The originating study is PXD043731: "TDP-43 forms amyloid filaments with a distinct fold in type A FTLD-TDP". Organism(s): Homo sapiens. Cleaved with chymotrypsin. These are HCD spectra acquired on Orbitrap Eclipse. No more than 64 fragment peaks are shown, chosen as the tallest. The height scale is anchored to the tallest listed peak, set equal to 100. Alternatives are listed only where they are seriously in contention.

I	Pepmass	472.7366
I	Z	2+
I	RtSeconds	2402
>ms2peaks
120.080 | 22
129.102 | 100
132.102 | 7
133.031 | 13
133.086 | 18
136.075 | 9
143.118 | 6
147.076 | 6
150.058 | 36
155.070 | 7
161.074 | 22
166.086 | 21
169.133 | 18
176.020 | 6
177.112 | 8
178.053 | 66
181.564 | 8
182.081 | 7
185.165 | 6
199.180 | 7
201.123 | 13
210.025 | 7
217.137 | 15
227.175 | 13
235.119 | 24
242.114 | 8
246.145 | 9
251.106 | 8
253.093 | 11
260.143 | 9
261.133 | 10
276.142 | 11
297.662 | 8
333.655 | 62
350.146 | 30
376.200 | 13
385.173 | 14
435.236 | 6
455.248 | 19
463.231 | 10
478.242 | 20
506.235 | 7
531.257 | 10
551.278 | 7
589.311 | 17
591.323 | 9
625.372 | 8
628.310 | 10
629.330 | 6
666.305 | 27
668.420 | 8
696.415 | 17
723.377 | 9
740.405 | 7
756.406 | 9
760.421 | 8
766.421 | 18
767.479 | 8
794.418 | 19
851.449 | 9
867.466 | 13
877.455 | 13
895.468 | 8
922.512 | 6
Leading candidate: GMKPHDIF
Estimated probability: 99%
Lower-ranked matches: none in contention
Calculated mass: 943.4586 Da
Bonds covered: 6 of 7
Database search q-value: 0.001
Protein match: Calponin-3 (CNN3, Q15417)
Protein's organism: Homo sapiens
Neutral mass: 943.459 Da
Fragment assignments:
Imm-F 120.08
a2 161.07
y1 166.09
b5++ 276.14
b6++ 333.66
internal PHD 350.15
internal PHDI 463.23
internal KPHD 478.24
y4 531.26
b5 551.28
y5 628.31
b6 666.31
y6 756.41